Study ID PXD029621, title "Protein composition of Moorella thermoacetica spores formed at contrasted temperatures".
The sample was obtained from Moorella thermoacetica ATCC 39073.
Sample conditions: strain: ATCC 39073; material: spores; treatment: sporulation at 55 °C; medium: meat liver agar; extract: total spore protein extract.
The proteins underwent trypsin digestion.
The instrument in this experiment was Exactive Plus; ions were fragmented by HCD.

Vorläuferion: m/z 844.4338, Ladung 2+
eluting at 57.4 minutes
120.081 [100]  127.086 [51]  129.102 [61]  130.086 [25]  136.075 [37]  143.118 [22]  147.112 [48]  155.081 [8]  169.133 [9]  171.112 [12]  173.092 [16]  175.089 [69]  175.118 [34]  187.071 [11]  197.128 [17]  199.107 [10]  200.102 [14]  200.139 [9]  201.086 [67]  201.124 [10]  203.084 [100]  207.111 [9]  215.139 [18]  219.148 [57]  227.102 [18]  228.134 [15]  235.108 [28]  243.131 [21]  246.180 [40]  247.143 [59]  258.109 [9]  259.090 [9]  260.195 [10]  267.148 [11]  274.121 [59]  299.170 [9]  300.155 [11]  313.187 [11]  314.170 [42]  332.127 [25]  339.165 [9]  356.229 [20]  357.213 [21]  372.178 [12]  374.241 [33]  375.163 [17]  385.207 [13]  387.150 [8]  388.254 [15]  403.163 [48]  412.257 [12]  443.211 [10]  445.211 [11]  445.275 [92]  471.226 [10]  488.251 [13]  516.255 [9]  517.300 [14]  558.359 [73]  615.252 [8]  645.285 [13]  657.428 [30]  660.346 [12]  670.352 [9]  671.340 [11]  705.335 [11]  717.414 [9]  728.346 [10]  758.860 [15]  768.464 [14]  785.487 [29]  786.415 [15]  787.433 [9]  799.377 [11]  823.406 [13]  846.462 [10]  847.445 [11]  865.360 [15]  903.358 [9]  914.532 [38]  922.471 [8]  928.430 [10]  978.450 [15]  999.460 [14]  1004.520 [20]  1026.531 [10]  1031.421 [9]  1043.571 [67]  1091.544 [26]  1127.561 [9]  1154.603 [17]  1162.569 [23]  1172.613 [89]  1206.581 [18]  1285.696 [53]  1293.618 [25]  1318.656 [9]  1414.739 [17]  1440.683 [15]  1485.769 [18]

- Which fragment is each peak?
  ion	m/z
y1	147.112
y2	246.180
y3	374.241
y4	445.275
y5	558.359
y6	657.428
y7	785.487
y8	914.532
y9	1043.571
y10	1172.613
y11	1285.696
y12	1414.739
y13	1485.769
b2	203.084
b3	274.121
b4	403.163
b6	645.285
y1-H2O	129.102
y1-NH3	130.086
y3-H2O	356.229
y3-NH3	357.213
y7-NH3	768.464
y10-H2O	1154.603
a2	175.089
int. AE-CO	173.092
int. AQ	200.102
int. QV-CO	200.139
int. AE	201.086
int. EL-CO	215.139
int. QV	228.134
int. EL	243.131
int. EQ	258.109
int. EE	259.090
int. AQV	299.170
int. LAQ	313.187
int. AEL	314.170
int. MAE	332.127
int. ELE	372.178
int. EEQ	387.150
int. QVLA	412.257
int. AELE	443.211
int. MAEL	445.211

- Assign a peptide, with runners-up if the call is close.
  AMAELEEEQVLAQVK, probability 99%